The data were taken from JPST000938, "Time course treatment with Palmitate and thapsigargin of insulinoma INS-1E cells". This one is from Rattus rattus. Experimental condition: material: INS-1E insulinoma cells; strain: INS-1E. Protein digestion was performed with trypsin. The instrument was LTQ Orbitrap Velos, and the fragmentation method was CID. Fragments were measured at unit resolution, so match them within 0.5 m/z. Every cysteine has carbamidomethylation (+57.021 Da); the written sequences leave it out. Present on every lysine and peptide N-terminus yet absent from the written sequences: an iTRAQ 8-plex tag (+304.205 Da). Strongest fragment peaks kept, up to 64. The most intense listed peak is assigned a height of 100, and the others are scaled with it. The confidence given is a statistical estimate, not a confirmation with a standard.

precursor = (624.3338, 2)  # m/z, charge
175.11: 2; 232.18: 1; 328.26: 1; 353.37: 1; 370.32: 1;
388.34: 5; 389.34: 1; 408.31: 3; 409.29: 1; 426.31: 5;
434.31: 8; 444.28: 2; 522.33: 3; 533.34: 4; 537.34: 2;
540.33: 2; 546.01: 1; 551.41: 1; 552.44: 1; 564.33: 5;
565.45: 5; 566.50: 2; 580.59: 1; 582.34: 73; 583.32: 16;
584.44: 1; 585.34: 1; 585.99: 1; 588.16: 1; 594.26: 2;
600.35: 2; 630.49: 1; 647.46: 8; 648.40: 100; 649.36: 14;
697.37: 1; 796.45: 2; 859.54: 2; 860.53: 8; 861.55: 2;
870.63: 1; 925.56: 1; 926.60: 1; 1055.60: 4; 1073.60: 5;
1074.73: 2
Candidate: EVDPDGRR, probability 98%
Modifications: only the fixed ones
Matched intensity: 73%
Backbone bonds with an ion: 5 of 7
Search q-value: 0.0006
Observed mass: 1246.653 Da
Order not fixed by the main ion series: P4-D5, G6-R7
Peak annotations: y(3) at 388.34, b(1) at 434.31, b(2) at 533.34, b(3) at 648.40, b(5) at 860.53, b(7) at 1073.60, y(5)-H2O at 582.34, b(7)-H2O at 1055.60, y(3) 13C at 389.34, b(3) 13C at 649.36, b(5) 13C at 861.55, b(7) 13C at 1074.73